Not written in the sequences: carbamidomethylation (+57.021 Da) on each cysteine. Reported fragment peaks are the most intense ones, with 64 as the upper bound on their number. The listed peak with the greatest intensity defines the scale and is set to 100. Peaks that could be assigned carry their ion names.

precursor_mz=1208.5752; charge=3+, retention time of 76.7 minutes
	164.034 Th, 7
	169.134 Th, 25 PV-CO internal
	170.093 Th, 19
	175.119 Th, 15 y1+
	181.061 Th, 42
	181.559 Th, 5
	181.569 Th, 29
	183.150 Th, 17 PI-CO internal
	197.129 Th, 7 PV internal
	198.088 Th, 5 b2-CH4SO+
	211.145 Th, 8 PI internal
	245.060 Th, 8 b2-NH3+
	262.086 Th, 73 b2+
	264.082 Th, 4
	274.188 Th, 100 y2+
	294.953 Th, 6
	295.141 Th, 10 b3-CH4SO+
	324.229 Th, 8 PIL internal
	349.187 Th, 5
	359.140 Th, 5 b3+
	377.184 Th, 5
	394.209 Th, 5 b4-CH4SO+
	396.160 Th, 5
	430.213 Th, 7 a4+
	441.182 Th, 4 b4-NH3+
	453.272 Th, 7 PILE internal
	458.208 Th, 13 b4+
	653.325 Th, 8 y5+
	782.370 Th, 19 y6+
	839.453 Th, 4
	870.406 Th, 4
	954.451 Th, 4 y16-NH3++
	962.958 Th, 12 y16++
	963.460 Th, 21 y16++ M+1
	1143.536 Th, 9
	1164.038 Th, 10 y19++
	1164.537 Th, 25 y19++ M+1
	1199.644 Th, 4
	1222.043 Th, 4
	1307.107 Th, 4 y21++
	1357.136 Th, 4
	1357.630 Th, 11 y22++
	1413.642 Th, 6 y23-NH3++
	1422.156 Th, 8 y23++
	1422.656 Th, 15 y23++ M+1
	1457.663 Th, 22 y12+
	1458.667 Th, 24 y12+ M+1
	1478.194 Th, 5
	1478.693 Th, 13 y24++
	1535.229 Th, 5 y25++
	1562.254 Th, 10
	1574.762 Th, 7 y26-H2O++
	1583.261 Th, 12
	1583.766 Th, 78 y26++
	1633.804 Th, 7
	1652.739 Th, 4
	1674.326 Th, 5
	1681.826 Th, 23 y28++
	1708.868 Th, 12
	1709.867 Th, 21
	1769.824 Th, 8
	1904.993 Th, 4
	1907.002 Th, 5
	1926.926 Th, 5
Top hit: NM(ox)PVPILETK(carb)DTWDRPVDFTPTNDETYDVR - fairly high
Mods: oxidation on M2 and carbamylation on K10 | Molecular formula: C158H239N41O55S | Theoretical neutral mass: 3622.6886 Da | Mass error: +4.2 ppm | Intensity explained: 71% | Backbone bonds with an ion: 15 of 29 | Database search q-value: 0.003 | Order not fixed by the main ion series: N1-M2, K10-D11, T12-D14, R15-D18, F19-D24, T26-D28

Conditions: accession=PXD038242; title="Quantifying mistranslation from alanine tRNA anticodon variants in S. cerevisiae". The sample derives from Saccharomyces cerevisiae. Sample conditions: material: cells; medium: medium lacking leucine and uracil. For digestion, trypsin was used. Instrument and fragmentation method: Orbitrap Eclipse, HCD.